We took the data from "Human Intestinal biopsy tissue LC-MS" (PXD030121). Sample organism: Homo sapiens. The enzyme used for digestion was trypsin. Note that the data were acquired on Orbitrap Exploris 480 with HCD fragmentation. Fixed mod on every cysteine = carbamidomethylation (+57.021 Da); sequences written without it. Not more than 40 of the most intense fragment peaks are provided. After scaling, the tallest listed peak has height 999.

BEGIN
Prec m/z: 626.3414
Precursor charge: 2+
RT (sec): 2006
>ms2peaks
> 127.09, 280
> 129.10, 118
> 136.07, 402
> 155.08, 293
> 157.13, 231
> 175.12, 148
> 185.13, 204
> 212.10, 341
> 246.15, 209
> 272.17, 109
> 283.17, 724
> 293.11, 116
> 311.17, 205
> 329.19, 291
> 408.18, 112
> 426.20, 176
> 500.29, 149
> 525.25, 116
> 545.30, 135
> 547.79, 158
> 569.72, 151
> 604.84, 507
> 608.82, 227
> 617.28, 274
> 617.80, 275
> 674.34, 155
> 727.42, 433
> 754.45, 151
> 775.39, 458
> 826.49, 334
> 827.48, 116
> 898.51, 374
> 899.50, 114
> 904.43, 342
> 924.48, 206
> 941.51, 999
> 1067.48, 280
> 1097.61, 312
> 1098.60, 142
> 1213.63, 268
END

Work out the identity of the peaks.
175.12	y(1)+
272.17	y(2)+
329.19	y(3)+
500.29	y(4)+
727.42	y(6)+
826.49	y(7)+
941.51	y(8)+
1097.61	y(10)+
155.08	b(2)+
212.10	b(3)+
311.17	b(4)+
426.20	b(5)+
924.48	y(8)-NH3+
408.18	b(5)-H2O+
127.09	a(2)+
283.17	a(4)+

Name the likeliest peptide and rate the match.
GPGVDVNLK(carb)GPR
Confidence: probable

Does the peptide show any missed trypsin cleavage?
Missed cleavages: none.

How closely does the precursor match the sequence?
-3.9 ppm, based on a calculated m/z of 626.3438.

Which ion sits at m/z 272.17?
The m/z 272.17 peak is y(2)+, meaning the last 2 residues (PR), charge 1+.